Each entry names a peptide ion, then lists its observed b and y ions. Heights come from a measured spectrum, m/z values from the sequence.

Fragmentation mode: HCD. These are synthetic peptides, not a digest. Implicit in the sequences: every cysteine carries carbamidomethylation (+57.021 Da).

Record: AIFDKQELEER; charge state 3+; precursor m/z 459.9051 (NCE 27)
175.119 3 y1
185.128 12 b2
273.648 1 y4^2
304.162 8 y2
332.197 1 b3
402.198 1 y6^2
416.714 1 b7^2
433.204 8 y3
447.224 1 b4
466.246 21 y7^2
523.759 17 y8^2
546.288 8 y4
597.293 100 y9^2
602.298 1 b10^2
653.836 3 y10^2
675.331 11 y5
703.377 1 b6
803.389 14 y6
832.420 1 b7
931.484 2 y7
1046.511 1 y8

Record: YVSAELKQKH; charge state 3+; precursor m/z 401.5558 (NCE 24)
156.077 100 y1
263.139 31 b2
284.172 4 y2
327.208 7 y5^2
350.171 1 b3
391.730 5 y6^2
396.219 11 b7^2
412.230 5 y3
427.248 5 y7^2
470.764 88 y8^2
520.298 16 y9^2
540.325 8 y4
653.409 6 y5
782.452 3 y6
853.489 1 y7

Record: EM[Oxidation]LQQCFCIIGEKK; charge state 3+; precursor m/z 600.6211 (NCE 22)
147.113 1 y1
231.140 1 y4^2
275.208 2 y2
277.085 7 b2
287.682 2 y5^2
424.239 5 y7^2
461.272 11 y4
497.773 9 y8^2
574.356 8 y5
577.788 31 y9^2
641.818 76 y10^2
687.440 5 y6
705.847 71 y11^2
762.389 100 y12^2
835.907 2 y13^2
847.471 4 y7
994.539 1 y8

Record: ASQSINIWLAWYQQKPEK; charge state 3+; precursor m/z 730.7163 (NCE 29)
147.113 18 y1
159.076 30 b2
287.135 7 b3
373.208 46 y3
374.167 10 b4
501.303 12 y4
553.785 10 y8^2
589.304 15 y9^2
629.362 12 y5
645.846 17 y10^2
714.378 5 b7
738.885 64 y11^2
757.420 19 y6
795.427 29 y12^2
852.449 53 y13^2
900.457 12 b8
908.991 39 y14^2
920.484 36 y7
952.507 100 y15^2
1016.536 21 y16^2
1060.052 6 y17^2
1106.563 42 y8
1177.600 50 y9
1290.684 30 y10
1476.763 30 y11

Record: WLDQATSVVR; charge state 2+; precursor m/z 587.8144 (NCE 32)
175.119 7 y1
274.187 4 y2
300.171 12 b2
373.256 3 y3
380.719 1 y7^2
415.198 5 b3
460.288 8 y4
494.775 1 y9^2
543.256 1 b4
561.336 21 y5
614.293 1 b5
632.373 27 y6
715.341 1 b6
760.431 28 y7
875.458 100 y8
988.542 26 y9

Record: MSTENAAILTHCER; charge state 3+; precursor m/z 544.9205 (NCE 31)
175.119 41 y1
219.080 43 b2
301.129 14 y4^2
304.162 14 y2
320.127 4 b3
351.653 13 y5^2
408.195 23 y6^2
464.192 28 y3
464.737 20 y7^2
500.256 35 y8^2
535.774 39 y9^2
592.796 64 y10^2
601.251 48 y4
657.317 51 y11^2
702.299 83 y5
707.841 73 y12^2
751.357 84 y13^2
815.383 100 y6
928.467 49 y7
999.504 35 y8
1070.541 13 y9
1184.584 9 y10

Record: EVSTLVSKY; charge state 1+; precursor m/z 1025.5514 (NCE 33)
182.081 4 y1
229.118 43 b2
310.176 49 y2
316.150 19 b3
397.208 88 y3
417.198 57 b4
496.277 52 y4
530.282 100 b5
609.361 19 y5
629.350 23 b6
710.408 15 y6
716.383 7 b7
797.440 19 y7

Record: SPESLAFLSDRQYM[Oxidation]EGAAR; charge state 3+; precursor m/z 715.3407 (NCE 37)
175.119 67 y1
185.092 100 b2
246.156 9 y2
314.135 87 b3
317.193 6 y3
374.215 70 y4
401.167 27 b4
503.257 17 y5
514.251 4 b5
549.261 33 y9^2
585.288 6 b6
606.775 4 y10^2
650.291 18 y11^2
650.293 18 y6
666.333 6 b12^2
706.833 17 y12^2
732.356 3 b7
780.367 27 y13^2
813.356 6 y7
815.886 43 y14^2
821.383 1 b14^2
872.428 14 y15^2
915.944 26 y16^2
941.415 4 y8
980.465 14 y17^2
1331.659 13 b12
1494.722 2 b13

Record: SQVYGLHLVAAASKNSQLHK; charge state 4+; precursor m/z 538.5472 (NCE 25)
147.113 2 y1
216.098 38 b2
284.172 1 y2
315.166 8 b3
393.201 1 b7^2
449.743 1 b8^2
501.951 3 y14^3
506.780 1 y9^2
534.795 26 b10^2
542.299 1 y10^2
558.653 11 y16^3
570.314 1 b11^2
577.817 4 y11^2
612.346 1 y5
613.008 47 y17^3
627.352 4 y12^2
646.030 100 y18^3
669.025 1 b19^3
726.389 2 y6
752.423 4 y14^2
837.476 5 y16^2
919.008 1 y17^2

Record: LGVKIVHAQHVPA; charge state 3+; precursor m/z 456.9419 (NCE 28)
171.113 3 b2
187.108 100 y2
270.181 1 b3
286.176 2 y3
311.669 1 y6^2
374.247 2 b7^2
380.198 1 y7^2
398.276 1 b4
409.766 1 b8^2
423.235 1 y4
429.733 1 y8^2
473.795 5 b9^2
486.275 2 y9^2
511.360 2 b5
542.325 59 b10^2
550.322 2 y10^2
551.294 1 y5
591.859 35 b11^2
610.429 2 b6
622.331 1 y6
628.367 3 y12^2
747.488 2 b7
759.390 1 y7
818.525 2 b8
946.583 6 b9
971.542 1 y9
1083.642 1 b10

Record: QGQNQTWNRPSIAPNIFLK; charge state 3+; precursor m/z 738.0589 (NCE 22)
147.113 22 y1
186.087 17 b2
260.197 9 y2
314.146 16 b3
366.226 15 y6^2
407.265 10 y3
428.189 20 b4
550.329 25 y10^2
628.380 40 y11^2
649.305 6 b11^2
685.401 86 y12^2
778.441 98 y13^2
828.965 100 y14^2
892.994 33 y15^2
903.456 16 b16^2
950.015 51 y16^2
976.990 9 b17^2
1014.045 12 y17^2
1042.555 20 y18^2
1099.651 34 y10

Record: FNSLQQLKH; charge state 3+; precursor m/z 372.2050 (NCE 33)
156.077 100 y1
262.119 5 b2
284.172 11 y2
383.732 3 y6^2
397.256 7 y3
427.248 2 y7^2
525.314 6 y4
653.373 7 y5
766.457 3 y6

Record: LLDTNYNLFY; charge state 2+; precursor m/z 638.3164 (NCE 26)
182.081 100 y1
227.175 15 b2
329.150 42 y2
342.202 8 b3
443.250 3 b4
557.293 5 b5
720.356 8 b6
834.399 38 b7
947.483 62 b8
1094.552 19 b9